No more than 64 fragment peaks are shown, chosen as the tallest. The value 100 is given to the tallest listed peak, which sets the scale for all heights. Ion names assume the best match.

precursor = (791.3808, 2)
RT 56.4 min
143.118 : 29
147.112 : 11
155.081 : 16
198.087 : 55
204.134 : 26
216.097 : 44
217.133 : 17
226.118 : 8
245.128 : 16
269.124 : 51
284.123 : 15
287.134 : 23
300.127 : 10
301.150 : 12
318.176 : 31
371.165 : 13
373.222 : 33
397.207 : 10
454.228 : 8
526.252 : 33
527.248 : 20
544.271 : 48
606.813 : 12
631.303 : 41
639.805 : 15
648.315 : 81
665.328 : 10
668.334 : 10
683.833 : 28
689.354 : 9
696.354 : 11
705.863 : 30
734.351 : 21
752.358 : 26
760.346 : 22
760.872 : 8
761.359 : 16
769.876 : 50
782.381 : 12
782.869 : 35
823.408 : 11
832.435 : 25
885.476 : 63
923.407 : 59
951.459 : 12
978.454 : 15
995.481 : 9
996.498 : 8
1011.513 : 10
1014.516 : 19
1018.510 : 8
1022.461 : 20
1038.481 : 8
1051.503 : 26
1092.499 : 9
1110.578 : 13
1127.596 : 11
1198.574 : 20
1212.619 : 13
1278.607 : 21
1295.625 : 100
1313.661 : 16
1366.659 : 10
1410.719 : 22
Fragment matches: 147.11: y1, 204.13: y2, 318.18: y3, 544.27: y5, 631.30: y6, 760.35: y7, 923.41: y8, 1051.50: y9, 526.25: y9++, 1198.57: y10, 1295.63: y11, 648.32: y11++, 1366.66: y12, 683.83: y12++, 734.35: y13++, 216.10: b2, 287.13: b3, 951.46: b8, 1038.48: b9, 301.15: y3-NH3, 527.25: y5-NH3, 1278.61: y11-NH3, 639.81: y11-NH3++, 198.09: b2-H2O, 269.12: b3-H2O, 782.38: precursor-H2O++, 782.87: precursor-NH3++, 217.13: int(PF-CO), 245.13: int(PF), 373.22: int(PFK), 665.33: int(PFKYE), 752.36: int(PFKYES)
Possible sequences:
* (carb)-ATAPFKYESPENGK, near certain
PTMs: carbamylation on the N-terminus
Chemical formula: C70H104N18O24
Calculated monoisotopic mass: 1580.7471 Da
Precursor error: -0.0 ppm
Share of listed intensity explained: 65%
Backbone bonds with an ion: 12 of 13
Source protein: Myeloid cell nuclear differentiation antigen (MNDA, P41218)
Protein positions: 219-232
Order taken from the database: P10-E11

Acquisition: Species of origin: Homo sapiens. The sample: strain: NB4; material: cells; medium: RPMI-1640; method: label-free nanoLC-MS/MS, Q Exactive, Top10 HCD. Enzymatic digestion was performed using trypsin. Fragmented using HCD.